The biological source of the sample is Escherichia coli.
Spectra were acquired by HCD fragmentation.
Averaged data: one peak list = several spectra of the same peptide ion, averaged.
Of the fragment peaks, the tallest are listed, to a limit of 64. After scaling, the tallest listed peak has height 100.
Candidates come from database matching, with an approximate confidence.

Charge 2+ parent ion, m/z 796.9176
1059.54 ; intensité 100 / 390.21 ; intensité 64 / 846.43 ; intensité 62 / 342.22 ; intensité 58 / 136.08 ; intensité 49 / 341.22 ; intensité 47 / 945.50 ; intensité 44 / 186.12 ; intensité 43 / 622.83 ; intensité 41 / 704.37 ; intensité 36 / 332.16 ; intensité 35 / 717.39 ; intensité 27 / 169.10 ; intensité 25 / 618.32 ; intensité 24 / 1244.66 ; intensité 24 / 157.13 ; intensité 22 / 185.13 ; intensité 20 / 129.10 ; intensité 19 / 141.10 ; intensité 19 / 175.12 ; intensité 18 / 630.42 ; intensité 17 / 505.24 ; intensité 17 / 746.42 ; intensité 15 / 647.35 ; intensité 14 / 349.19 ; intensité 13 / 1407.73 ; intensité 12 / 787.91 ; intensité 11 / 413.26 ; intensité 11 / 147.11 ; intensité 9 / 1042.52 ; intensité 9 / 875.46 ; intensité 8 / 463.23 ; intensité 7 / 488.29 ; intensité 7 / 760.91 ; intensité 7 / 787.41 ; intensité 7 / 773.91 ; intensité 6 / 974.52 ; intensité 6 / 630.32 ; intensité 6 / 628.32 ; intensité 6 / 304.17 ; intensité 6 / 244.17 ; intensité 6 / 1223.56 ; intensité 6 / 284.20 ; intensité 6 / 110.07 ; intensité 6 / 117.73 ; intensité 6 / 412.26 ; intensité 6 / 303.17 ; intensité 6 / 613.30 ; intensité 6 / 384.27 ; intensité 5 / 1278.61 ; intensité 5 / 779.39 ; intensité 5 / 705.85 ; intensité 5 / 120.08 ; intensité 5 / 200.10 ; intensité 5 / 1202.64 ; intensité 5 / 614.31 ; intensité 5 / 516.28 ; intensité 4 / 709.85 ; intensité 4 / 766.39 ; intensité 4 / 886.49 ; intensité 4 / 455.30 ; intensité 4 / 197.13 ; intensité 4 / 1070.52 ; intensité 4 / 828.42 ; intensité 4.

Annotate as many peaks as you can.
y1 +R (175.12); y3 +GA (303.17); y4 +S (390.21); y5 +D (505.24); y6 +L (618.32); y7 +V (717.39); y8 +E (846.43); y9 +V (945.50); y10 +N (1059.54); b2 +AL (185.13); y8-H2O (828.42); y10-NH3 (1042.52); b4-H2O (516.28); b5-H2O (630.32); a2 (157.13); prec-H2O²⁺ (787.91); imm. Y (136.08)

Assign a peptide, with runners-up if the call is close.
ALYK[Carboxymethyl]NVEVLDSGAR - 99%

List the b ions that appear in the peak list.
b2.